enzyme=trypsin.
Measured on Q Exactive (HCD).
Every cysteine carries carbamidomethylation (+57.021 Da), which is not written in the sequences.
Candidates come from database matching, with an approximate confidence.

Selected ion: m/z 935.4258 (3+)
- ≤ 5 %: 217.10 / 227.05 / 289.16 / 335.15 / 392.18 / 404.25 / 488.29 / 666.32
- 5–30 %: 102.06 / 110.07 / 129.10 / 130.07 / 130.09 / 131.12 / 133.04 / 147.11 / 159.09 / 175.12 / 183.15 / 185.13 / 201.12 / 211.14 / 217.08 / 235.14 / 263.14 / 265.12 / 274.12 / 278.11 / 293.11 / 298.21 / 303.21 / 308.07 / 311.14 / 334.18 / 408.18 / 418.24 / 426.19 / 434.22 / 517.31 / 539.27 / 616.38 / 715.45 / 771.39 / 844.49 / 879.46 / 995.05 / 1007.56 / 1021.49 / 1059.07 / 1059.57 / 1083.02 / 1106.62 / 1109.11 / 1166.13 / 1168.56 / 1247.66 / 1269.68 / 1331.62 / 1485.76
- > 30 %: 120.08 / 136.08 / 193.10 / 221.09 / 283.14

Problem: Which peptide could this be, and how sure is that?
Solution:
  GYLCM[Oxidation]TDEWFSEYVYEVVVDRK: near certain

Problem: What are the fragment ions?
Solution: y1 at 147.11, y2 at 303.21, y3 at 418.24, y4 at 517.31, y5 at 616.38, y6 at 715.45, y7 at 844.49, y8 at 1007.56, y9 at 1106.62, y10 at 1269.68, y12 at 1485.76, b2 at 221.09, b3 at 334.18, y1-H2O at 129.10, y1-NH3 at 130.09, a2 at 193.10, int. TD at 217.08, int. YV-CO at 235.14, int. YV at 263.14, int. EY-CO at 265.12, int. LC at 274.12, int. EY at 293.11, int. VVV at 298.21, int. CM[Oxidation] at 308.07, int. EYV at 392.18, E immonium at 102.06, F immonium at 120.08, C(cam) immonium at 133.04, Y immonium at 136.08, W immonium at 159.09

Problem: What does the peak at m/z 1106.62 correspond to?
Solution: The signal at m/z 1106.62 corresponds to y9, namely the last 9 residues (VYEVVVDRK), charge 1+.

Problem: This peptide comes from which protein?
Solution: Bleomycin hydrolase (BLMH, Q13867), residues 406 to 427.

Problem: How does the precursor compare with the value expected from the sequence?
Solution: Error in ppm: +1.6 (calculated m/z 935.4243).

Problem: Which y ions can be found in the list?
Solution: y1, y2, y3, y4, y5, y6, y7, y8, y9, y10 and y12.